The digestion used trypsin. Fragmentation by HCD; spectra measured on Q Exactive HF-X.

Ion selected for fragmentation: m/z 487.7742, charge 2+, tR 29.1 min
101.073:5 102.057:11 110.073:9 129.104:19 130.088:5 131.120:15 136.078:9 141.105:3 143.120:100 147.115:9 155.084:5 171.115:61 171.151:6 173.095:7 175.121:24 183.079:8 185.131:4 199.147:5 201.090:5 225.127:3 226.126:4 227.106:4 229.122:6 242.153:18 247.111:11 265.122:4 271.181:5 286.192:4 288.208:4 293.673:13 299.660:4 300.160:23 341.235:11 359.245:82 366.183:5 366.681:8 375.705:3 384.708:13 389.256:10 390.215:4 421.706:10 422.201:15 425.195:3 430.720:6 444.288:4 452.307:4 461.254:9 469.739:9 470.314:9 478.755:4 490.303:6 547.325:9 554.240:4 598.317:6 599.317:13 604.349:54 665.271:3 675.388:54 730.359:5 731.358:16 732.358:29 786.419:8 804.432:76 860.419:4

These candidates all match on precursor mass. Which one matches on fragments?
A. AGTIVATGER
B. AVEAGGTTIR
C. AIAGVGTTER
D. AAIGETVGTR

B - AVEAGGTTIR. Ion matches (b and y): 1 for A, 10 for B, 2 for C and 1 for D.

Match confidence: almost certain
Peak identities: {"143.120": "a(2)+", "804.432": "y(8)+", "171.115": "b(2)+", "604.349": "y(6)+", "675.388": "y(7)+", "175.121": "y(1)+", "300.160": "b(3)+", "293.673": "y(6)-H2O++", "102.057": "immonium E", "389.256": "y(3)+", "547.325": "y(5)+", "786.419": "y(8)-H2O+", "183.079": "EA-H2O internal", "173.095": "EA-CO internal", "490.303": "y(4)+", "229.122": "VE internal", "201.090": "EA internal", "271.181": "y(2)-NH3+", "288.208": "y(2)+"}